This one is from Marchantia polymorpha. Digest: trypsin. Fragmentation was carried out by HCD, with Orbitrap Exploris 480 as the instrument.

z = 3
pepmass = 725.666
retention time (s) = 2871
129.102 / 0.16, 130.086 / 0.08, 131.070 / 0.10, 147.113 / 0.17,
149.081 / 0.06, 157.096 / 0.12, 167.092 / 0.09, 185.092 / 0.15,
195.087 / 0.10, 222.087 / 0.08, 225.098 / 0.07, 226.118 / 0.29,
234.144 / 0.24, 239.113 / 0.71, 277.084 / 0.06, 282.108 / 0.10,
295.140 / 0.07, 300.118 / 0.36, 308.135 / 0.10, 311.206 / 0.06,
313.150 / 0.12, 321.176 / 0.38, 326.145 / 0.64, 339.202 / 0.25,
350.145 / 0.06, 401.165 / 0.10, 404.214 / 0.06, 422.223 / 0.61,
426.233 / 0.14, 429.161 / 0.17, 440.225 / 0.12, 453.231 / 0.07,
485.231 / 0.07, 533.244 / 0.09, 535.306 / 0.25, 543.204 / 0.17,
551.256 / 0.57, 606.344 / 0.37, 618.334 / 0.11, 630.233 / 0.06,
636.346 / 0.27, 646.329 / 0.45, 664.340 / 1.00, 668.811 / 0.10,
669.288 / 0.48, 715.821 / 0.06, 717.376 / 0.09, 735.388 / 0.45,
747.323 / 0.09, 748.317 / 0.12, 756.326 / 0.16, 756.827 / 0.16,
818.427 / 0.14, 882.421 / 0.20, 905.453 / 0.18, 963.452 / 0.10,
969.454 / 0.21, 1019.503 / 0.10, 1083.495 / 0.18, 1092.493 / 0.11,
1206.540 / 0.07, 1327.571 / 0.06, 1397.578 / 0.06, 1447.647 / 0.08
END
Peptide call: THSPQLPSDENSM(ox)EALTSSK
ID confidence: 99%
Formula: C88H143N25O37S
Monoisotopic mass: 2173.9797 Da
Backbone bonds with an ion: 16 of 19
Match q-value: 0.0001
From protein: Ig-like domain-containing protein (MARPO_0023s0068, A0A2R6XCJ3)
Species: Marchantia polymorpha
Measured neutral mass: 2173.976 Da
Ions assigned: y1 at 147.113; y2 at 234.144; y3 at 321.176; y4 at 422.223; y5 at 535.306; y6 at 606.344; y7 at 735.388; y8 at 882.421; y9 at 969.454; y9++ at 485.231; y10 at 1083.495; y12 at 1327.571; y14++ at 756.326; b2 at 239.113; b3 at 326.145; b5 at 551.256; b6 at 664.340; b9 at 963.452; b10 at 1092.493; b11 at 1206.540; y1-H2O at 129.102; y1-NH3 at 130.086; y4-H2O at 404.214; y7-H2O at 717.376; y8-CH4SO at 818.427; y9-CH4SO at 905.453; y9-CH4SO++ at 453.231; y10-CH4SO at 1019.503; y13-NH3 at 1397.578; y14-CH4SO at 1447.647; y14-H2O++ at 747.323; b3-H2O at 308.135; b5-H2O at 533.244; b6-H2O at 646.329; a6 at 636.346; SP-CO internal at 157.096; SP internal at 185.092; HS internal at 225.098; PQ internal at 226.118; M(ox)E internal at 277.084; PSD-H2O internal at 282.108; SPQ-H2O internal at 295.140; PSD internal at 300.118; SPQ internal at 313.150; PQL internal at 339.202; SPQL internal at 426.233; PSDE internal at 429.161; PSDEN internal at 543.204; PSDENS internal at 630.233; y14++ isotope at 756.827